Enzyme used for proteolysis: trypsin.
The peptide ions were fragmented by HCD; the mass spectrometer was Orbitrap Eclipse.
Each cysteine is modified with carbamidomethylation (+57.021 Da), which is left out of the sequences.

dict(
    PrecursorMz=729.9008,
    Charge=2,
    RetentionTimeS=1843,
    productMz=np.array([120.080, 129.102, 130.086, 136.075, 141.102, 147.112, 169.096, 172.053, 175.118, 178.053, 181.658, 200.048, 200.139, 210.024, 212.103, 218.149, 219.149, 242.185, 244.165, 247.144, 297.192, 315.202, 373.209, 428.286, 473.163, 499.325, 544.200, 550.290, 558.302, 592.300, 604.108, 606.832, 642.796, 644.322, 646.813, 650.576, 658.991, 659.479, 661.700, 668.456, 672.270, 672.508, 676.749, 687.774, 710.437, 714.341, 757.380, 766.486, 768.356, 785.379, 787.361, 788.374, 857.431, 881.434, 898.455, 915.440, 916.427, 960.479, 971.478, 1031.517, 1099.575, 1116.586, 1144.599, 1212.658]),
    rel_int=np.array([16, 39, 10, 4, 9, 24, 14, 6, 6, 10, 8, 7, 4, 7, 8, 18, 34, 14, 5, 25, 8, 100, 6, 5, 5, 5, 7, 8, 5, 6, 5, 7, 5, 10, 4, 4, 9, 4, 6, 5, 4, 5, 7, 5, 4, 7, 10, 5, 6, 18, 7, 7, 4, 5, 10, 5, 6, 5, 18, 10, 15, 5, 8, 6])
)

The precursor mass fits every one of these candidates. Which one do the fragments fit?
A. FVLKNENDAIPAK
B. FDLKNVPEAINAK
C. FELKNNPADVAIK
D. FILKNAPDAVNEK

A: FVLKNENDAIPAK.

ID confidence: near certain
Annotated peaks: imm. F = 120.080; y1-H2O = 129.102; y1-NH3 = 130.086; int. PA-CO = 141.102; y1 = 147.112; int. PA = 169.096; y2-H2O = 200.139; y2 = 218.149; a2 = 219.149; int. LK = 242.185; b2 = 247.144; y3-H2O = 297.192; y3 = 315.202; y4 = 428.286; int. NEND = 473.163; y5 = 499.325; y10++ = 550.290; y11++ = 606.832; y8 = 857.431; b8 = 960.479; y9 = 971.478; b9 = 1031.517; y10 = 1099.575; b10 = 1144.599; y11 = 1212.658